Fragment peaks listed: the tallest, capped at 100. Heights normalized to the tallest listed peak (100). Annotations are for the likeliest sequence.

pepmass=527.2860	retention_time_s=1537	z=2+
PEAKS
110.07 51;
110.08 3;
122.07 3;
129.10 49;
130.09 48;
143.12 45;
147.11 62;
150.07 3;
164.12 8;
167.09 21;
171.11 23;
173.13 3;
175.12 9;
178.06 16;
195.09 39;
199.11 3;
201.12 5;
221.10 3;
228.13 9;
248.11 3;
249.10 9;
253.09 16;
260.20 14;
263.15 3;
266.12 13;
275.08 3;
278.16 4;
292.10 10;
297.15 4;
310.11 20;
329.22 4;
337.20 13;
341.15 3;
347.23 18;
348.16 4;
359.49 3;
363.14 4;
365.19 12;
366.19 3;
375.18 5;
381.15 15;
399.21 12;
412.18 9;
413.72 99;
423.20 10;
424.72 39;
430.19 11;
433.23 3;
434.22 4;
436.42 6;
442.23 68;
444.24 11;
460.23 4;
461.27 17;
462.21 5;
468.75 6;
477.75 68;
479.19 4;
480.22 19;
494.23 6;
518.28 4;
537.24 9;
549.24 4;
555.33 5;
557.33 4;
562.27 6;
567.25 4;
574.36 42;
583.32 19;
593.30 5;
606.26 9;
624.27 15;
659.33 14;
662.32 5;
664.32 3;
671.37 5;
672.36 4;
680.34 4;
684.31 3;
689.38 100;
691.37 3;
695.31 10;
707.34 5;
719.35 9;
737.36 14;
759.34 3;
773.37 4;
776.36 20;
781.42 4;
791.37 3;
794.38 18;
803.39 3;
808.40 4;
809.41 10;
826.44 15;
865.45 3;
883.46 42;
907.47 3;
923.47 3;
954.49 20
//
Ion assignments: 147.11 y1, 260.20 y2, 347.23 y3, 461.27 y4, 574.36 y5, 689.38 y6, 826.44 y7, 413.72 y7^2, 883.46 y8, 442.23 y8^2, 954.49 y9, 477.75 y9^2, 171.11 b2, 228.13 b3, 365.19 b4, 480.22 b5, 593.30 b6, 297.15 b6^2, 707.34 b7, 794.38 b8, 907.47 b9, 129.10 y1-H2O, 130.09 y1-NH3, 329.22 y3-H2O, 444.24 y4-NH3, 557.33 y5-NH3, 671.37 y6-H2O, 672.36 y6-NH3, 809.41 y7-NH3, 865.45 y8-H2O, 433.23 y8-H2O^2, 468.75 y9-H2O^2, 462.21 b5-H2O, 776.36 b8-H2O, 143.12 a2, 337.20 a4, 518.28 prec-H2O^2, 167.09 int GH-CO, 173.13 int SL-CO, 195.09 int GH, 201.12 int SL, 253.09 int HD, 266.12 int AGH, 310.11 int GHD, 381.15 int AGHD, 423.20 int GHDL, 430.19 int DLNS, 110.07 H immonium
Shortlist: {"VAGHDLNSLK": 0.99}
Modified residues: none | Elemental formula: C45H76N14O15 | Organism: Homo sapiens

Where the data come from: Organism: Homo sapiens. Fragmentation was carried out by HCD.